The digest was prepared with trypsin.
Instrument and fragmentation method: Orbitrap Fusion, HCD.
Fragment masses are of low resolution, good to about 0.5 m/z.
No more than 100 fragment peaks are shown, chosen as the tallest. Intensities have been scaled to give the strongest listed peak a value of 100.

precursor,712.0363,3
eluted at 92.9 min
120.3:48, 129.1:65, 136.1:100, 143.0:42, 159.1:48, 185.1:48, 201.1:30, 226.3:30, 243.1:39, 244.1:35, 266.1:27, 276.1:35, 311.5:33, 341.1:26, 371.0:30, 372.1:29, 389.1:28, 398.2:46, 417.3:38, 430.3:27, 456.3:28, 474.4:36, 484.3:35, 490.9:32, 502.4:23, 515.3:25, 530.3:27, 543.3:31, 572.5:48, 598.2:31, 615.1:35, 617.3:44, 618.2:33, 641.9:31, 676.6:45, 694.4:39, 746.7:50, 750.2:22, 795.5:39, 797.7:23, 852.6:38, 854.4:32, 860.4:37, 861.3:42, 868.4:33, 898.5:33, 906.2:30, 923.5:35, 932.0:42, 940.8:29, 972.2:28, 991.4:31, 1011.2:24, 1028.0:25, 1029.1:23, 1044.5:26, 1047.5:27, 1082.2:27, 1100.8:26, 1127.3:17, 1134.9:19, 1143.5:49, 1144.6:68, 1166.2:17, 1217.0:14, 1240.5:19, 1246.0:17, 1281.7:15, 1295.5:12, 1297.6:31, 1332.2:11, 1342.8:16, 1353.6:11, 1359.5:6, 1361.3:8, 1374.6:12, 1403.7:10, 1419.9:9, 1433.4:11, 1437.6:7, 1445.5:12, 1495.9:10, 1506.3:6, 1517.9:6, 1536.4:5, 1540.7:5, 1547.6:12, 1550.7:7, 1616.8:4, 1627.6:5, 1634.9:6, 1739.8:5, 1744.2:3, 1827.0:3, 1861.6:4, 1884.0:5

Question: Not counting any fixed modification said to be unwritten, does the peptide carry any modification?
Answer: No modifications to list.

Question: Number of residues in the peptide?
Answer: The peptide has 18 residues.

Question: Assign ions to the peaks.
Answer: 120.3 -> immonium F, 266.1 -> y4^2+, 276.1 -> b2, 389.1 -> b3, 417.3 -> y3, 484.3 -> b4-H2O, 502.4 -> b4, 530.3 -> y4, 572.5 -> y10^2+, 617.3 -> y5, 860.4 -> y7, 991.4 -> b8, 1143.5 -> y10, 1517.9 -> b13

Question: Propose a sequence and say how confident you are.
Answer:
* QFLILNDFPSVNESINQR, confident, 99%

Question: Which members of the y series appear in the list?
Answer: y3, y4, y5, y7 and y10.

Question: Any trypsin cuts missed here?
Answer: The peptide contains none.